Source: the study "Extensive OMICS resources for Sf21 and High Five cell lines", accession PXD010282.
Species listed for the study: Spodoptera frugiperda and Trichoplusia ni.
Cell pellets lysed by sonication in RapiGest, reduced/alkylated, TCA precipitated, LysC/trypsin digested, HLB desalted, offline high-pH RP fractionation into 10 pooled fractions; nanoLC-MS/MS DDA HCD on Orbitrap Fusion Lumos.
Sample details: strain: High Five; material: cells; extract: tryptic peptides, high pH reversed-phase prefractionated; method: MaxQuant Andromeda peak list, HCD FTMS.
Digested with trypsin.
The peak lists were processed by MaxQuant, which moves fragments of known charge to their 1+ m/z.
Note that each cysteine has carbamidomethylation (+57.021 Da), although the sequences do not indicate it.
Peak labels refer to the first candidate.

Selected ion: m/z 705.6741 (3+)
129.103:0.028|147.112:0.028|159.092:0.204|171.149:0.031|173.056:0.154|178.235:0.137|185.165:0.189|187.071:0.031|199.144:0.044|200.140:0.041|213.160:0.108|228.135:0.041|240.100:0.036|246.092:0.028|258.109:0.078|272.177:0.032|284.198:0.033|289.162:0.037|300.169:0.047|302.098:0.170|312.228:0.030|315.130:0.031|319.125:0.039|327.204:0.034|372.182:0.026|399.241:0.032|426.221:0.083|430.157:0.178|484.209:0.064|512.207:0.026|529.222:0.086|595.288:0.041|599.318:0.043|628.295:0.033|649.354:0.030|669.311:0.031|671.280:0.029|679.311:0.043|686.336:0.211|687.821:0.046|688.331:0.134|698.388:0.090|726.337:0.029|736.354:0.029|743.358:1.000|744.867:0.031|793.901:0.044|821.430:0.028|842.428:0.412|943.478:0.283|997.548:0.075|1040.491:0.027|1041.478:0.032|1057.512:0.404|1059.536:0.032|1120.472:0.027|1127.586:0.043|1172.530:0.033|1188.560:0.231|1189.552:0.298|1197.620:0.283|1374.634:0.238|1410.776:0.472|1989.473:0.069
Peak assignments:
| m/z | ion |
|---|---|
| 159.092 | immonium W |
| 171.149 | int(VV-CO) |
| 173.056 | b2 |
| 185.165 | int(VL-CO) |
| 187.071 | int(GE) |
| 199.144 | int(VV) |
| 200.140 | int(QV-CO) |
| 213.160 | int(VL) |
| 228.135 | int(QV) |
| 240.100 | int(EQ-H2O) |
| 246.092 | int(MN) |
| 258.109 | int(EQ) |
| 272.177 | int(LW-CO) |
| 289.162 | y2 |
| 300.169 | int(LW) |
| 302.098 | b3 |
| 312.228 | int(VVL) |
| 315.130 | int(GEQ) |
| 327.204 | int(QVV) |
| 372.182 | y6++ |
| 399.241 | int(VLW) |
| 426.221 | y3 |
| 430.157 | b4 |
| 529.222 | b5 |
| 628.295 | b6 |
| 669.311 | y5-NH3 |
| 679.311 | y11-NH3++ |
| 686.336 | y5 |
| 687.821 | y11++ |
| 726.337 | y6-NH3 |
| 743.358 | y6 |
| 793.901 | y13++ |
| 842.428 | y7 |
| 943.478 | y8 |
| 1040.491 | b9-H2O |
| 1041.478 | b9-NH3 |
| 1057.512 | y9 |
| 1172.530 | b10 |
| 1188.560 | y10 |
| 1374.634 | y11 |
Likeliest peptide: DGEQVVLWMNTVGPYHNR
How sure: 99%
Mods: none; Calculated mass: 2114.0004 Da; Precursor error: +0.1 ppm; Matched intensity: 70%; Source protein: Transmembrane 9 superfamily member (LOC118269116, A0A9R0D4G3); Residues: 25-42